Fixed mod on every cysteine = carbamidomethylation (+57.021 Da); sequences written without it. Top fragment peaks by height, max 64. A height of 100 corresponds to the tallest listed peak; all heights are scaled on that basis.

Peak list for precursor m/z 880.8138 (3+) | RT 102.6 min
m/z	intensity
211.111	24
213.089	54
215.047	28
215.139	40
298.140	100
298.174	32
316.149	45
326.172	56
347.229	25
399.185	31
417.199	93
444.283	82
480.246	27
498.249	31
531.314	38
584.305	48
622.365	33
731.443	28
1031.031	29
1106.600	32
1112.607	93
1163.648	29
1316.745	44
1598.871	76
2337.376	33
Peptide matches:
1. DSITPDIATKPGQPLFLDSISPK(+72.02)K - 40%
Precursor neutral mass: 2639.420 Da
Fragment ions: 298.140: b3-H2O, 417.199: b4, 1112.607: y20++, 444.283: y3, 1598.871: y14, 326.172: int. PDI, 213.089: int. PD, 316.149: b3, 1316.745: y11, 215.139: int. IT, 531.314: y4, 1106.600: y9, 298.174: int. PK(+72.02), 399.185: b4-H2O, 347.229: y2

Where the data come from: The sample was taken from Homo sapiens. Proteins were proteolysed with trypsin. How were the spectra acquired? On Q Exactive HF, using HCD.